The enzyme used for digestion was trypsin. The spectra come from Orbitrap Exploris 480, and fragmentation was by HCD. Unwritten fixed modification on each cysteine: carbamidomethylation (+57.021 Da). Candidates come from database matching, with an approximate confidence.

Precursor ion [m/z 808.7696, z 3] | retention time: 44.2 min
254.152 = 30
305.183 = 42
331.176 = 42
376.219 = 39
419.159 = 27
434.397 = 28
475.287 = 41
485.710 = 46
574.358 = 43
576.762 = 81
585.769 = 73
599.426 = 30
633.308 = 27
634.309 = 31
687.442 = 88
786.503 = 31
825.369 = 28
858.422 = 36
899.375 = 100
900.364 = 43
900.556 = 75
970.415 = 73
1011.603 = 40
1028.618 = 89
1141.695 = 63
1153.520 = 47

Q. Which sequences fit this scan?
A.
  DPQTDENVAVTLLQNVIVVATGK, 0.99

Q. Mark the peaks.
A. 305.183 [y3] | 376.219 [y4] | 475.287 [y5] | 574.358 [y6] | 687.442 [y7] | 786.503 [y8] | 900.556 [y9] | 1028.618 [y10] | 1141.695 [y11] | 899.375 [b8] | 970.415 [b9] | 1153.520 [b11-17]